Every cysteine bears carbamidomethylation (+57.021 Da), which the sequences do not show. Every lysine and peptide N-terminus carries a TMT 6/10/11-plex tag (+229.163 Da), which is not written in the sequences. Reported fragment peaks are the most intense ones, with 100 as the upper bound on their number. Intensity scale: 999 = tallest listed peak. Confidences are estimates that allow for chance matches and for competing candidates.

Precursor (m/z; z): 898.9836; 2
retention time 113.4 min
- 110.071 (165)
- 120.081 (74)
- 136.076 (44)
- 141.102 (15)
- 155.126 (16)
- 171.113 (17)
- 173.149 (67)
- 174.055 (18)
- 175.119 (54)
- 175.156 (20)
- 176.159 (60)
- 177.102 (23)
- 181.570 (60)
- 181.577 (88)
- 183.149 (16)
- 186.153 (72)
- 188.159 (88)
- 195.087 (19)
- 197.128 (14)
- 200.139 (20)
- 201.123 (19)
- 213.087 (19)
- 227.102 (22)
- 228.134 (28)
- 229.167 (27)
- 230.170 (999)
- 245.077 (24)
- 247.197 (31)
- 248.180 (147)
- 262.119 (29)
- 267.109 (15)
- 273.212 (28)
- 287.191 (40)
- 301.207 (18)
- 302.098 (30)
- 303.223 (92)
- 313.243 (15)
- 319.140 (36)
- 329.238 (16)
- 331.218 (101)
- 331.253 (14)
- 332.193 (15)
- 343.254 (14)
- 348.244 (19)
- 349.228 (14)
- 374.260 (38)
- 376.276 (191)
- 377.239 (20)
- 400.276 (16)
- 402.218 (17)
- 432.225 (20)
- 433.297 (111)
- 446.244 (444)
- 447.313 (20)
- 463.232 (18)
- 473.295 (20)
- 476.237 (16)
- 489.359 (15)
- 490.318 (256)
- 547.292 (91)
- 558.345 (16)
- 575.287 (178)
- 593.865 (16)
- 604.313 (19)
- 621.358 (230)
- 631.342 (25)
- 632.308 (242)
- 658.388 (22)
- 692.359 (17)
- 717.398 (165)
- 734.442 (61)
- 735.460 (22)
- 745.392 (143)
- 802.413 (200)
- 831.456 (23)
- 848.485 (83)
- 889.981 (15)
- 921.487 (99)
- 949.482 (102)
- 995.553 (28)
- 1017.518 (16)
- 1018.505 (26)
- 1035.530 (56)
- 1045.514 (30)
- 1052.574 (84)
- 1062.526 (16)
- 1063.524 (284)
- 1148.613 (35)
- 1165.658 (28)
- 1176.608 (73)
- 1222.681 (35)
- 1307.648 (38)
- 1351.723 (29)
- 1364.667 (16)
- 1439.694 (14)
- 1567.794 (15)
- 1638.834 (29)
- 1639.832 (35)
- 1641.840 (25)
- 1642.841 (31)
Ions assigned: {"y1 +K": 376.276, "y2 +G": 433.297, "y3 +G": 490.318, "y4 +M": 621.358, "y5 +I": 734.442, "y6 +N": 848.485, "y7 +F": 995.553, "y8 +G": 1052.574, "y9 +L": 1165.658, "y10 +G": 1222.681, "y11 +E": 1351.723, "b1 +T": 331.218, "b2 +D": 446.244, "b3 +E": 575.287, "b4 +G": 632.308, "b5 +L": 745.392, "b6 +G": 802.413, "b7 +F": 949.482, "b8 +N": 1063.524, "b9 +I": 1176.608, "b10 +M": 1307.648, "b11 +G": 1364.667, "y3-NH3": 473.295, "y6-NH3": 831.456, "b8-H2O": 1045.514, "a1": 303.223, "a3": 547.292, "a4": 604.313, "a5": 717.398, "a7": 921.487, "a8": 1035.530, "a9": 1148.613, "precursor-H2O^2": 889.981, "internal-GL": 171.113, "internal-NI-CO": 200.139, "internal-NI": 228.134, "internal-DE": 245.077, "internal-FN": 262.119, "internal-DEG": 302.098, "internal-GFN": 319.140, "internal-LGFN": 432.225, "Imm-F": 120.081, "cleaved tag": 230.170}
Peptide matches:
1) TDEGLGFNIMGGK | confident
Modifications: only the fixed ones
Precursor error: -1.0 ppm
Share of listed intensity explained: 73%
Bonds covered: 12 of 12
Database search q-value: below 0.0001
From protein: Protein lin-7 homolog B (Lin7b, O88951)
Taxon: Mus musculus
Neutral mass: 1795.953 Da
Order taken from the database: none

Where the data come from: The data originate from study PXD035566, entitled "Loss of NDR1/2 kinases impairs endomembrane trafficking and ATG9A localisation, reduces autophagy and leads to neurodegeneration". Sample organism: Mus musculus. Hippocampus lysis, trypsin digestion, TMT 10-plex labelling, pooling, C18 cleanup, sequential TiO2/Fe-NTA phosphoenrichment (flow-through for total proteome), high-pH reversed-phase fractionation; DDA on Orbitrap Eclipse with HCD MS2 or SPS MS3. Experimental condition: strain: C57BL/6J background; material: hippocampus; time: postnatal day 20; extract: total proteome (phospho-enrichment flow-through), high-pH reversed-phase fraction; tmt mix: 5 control and 5 Ndr1/2 double knockout hippocampi; fraction: high-pH fraction 4. The protein sample was treated with trypsin for digestion. Which instrument and fragmentation? Orbitrap Eclipse and HCD.